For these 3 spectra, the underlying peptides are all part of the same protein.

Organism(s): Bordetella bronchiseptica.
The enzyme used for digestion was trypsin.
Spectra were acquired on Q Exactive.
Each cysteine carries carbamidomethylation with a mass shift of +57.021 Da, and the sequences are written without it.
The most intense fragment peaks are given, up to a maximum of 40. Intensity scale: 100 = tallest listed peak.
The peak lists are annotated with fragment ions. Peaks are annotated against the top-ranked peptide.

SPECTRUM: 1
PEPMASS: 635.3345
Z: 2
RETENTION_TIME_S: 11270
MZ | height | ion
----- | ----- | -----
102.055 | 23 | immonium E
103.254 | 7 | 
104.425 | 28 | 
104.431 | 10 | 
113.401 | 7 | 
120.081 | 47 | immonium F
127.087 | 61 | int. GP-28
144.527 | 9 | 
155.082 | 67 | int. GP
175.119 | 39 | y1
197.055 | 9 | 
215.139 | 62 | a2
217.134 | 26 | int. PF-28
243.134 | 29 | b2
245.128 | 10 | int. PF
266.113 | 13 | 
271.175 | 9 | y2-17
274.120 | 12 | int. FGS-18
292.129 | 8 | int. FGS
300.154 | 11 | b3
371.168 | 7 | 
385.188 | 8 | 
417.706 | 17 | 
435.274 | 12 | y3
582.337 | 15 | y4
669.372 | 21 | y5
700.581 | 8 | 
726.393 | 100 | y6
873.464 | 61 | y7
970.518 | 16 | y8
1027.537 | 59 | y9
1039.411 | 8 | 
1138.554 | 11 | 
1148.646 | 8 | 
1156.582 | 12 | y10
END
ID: LEGPFGSFFLR
Probability correct: 0.99

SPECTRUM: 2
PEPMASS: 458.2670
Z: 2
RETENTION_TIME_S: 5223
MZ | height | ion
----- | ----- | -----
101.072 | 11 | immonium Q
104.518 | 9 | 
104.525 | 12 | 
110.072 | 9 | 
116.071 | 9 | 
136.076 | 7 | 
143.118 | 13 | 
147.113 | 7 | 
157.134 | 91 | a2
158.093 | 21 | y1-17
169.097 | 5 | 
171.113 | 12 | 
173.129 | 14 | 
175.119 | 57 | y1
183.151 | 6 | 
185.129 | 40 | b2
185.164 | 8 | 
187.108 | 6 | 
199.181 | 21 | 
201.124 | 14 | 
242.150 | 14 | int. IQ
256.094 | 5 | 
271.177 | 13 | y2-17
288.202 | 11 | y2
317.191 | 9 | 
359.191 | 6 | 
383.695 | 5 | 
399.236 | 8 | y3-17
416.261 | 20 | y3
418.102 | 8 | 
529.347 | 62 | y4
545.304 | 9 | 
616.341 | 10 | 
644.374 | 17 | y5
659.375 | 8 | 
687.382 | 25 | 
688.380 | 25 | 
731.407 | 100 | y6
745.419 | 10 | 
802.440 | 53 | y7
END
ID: LASDIQIR
Probability correct: 0.99

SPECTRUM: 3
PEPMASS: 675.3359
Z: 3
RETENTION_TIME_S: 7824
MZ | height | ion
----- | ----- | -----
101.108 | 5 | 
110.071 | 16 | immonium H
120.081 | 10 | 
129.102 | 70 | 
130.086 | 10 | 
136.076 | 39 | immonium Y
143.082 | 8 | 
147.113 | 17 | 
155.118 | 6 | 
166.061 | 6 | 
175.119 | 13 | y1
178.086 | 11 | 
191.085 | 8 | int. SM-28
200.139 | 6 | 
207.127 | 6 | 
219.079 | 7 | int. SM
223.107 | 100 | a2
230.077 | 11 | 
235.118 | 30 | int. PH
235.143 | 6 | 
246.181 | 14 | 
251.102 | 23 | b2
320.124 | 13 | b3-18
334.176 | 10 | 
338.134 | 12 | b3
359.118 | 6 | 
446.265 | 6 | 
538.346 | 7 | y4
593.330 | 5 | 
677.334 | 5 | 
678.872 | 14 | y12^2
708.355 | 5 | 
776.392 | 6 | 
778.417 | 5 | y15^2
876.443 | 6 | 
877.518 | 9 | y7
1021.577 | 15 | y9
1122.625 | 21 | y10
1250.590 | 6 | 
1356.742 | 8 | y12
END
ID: SYSMAGAPHTGSPLELHIR
Probability correct: 0.99

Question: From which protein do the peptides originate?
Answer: CDP-6-deoxy-L-threo-D-glycero-4-hexulose-3-dehydrase reductase (L490_3041, A0ABR4RBZ1).

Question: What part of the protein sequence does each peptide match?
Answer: LASDIQIR (94-101), SYSMAGAPHTGSPLELHIR (149-167), LEGPFGSFFLR (194-204).

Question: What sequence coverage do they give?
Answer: The coverage comes to 38 of 348 residues, or 11%.